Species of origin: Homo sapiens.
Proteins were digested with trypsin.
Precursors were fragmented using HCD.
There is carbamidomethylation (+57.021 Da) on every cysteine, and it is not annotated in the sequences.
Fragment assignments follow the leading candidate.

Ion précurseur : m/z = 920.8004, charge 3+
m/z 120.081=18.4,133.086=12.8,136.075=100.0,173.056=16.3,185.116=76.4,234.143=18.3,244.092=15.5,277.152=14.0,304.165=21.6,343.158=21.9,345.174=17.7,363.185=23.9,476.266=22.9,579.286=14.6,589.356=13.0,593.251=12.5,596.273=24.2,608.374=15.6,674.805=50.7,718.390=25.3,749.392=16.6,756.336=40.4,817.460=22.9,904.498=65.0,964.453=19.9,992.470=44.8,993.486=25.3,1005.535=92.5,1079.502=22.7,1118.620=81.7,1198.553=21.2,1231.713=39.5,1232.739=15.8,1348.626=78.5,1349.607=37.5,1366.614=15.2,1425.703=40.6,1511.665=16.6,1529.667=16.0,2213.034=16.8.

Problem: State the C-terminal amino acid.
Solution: Residue: lysine (K).

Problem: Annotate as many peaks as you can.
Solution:
234.143 y2
363.185 y3
476.266 y4
589.356 y5
718.390 y6
817.460 y7
904.498 y8
1005.535 y9
1118.620 y10
1231.713 y11
173.056 b1
244.092 b2
343.158 b3
579.286 b5
749.392 b7
992.470 b9
1079.502 b10
1366.614 b13
1529.667 b14
345.174 y3-H2O
596.273 b11-NH3(2+)
1348.626 b13-H2O
1349.607 b13-NH3
674.805 b13-H2O(2+)
1511.665 b14-H2O
756.336 b14-H2O(2+)
277.152 int YL
136.075 immonium Y

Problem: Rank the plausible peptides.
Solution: (+43.01)-EAVVHGLNESEASYLITSVELLESK
Assignment confidence: 99%